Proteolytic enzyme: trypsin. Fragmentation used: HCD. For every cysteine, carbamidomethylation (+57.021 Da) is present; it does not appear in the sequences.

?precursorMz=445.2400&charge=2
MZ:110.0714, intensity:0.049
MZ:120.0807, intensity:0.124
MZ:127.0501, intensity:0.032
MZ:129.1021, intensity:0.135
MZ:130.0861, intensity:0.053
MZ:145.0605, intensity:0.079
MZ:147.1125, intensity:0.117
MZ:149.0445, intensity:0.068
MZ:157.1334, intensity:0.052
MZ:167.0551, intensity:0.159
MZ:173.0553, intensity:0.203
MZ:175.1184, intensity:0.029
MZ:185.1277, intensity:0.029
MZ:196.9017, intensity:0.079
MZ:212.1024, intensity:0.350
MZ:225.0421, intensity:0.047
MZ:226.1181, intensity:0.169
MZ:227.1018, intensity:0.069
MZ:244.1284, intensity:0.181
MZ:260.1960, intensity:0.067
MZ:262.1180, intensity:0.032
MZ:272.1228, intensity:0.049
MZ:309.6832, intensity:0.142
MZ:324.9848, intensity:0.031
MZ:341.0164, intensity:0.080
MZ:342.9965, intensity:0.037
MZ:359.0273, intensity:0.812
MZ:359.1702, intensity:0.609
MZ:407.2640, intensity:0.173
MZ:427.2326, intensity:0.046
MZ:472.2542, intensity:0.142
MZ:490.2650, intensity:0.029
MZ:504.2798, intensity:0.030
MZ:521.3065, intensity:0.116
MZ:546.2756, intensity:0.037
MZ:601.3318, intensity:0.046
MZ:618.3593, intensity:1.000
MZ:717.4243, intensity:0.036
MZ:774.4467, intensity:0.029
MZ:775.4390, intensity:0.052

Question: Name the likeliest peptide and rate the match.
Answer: N[+0.9840]GVPNFLK - very high, 99%

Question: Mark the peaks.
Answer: 147.1125 [y1], 260.1960 [y2], 407.2640 [y3], 521.3065 [y4], 618.3593 [y5], 309.6832 [y5²⁺], 717.4243 [y6], 774.4467 [y7], 173.0553 [b2], 272.1228 [b3], 129.1021 [y1-H2O], 130.0861 [y1-NH3], 504.2798 [y4-NH3], 601.3318 [y5-NH3], 145.0605 [a2], 244.1284 [a3], 212.1024 [internal PN], 262.1180 [internal NF], 359.1702 [internal PNF], 472.2542 [internal PNFL], 120.0807 [F immonium]

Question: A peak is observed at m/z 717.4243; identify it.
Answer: The peak at m/z 717.4243 comes from y6, that is, the last 6 residues (VPNFLK), charge 1+.

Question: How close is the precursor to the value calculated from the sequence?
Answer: Calculated m/z 445.2425 implies an error of -5.7 ppm.

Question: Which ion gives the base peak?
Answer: Peak at m/z 618.3593, assigned y5: the last 5 residues (PNFLK), charge 1+.

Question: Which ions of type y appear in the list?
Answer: y1, y2, y3, y4, y5, y6 and y7.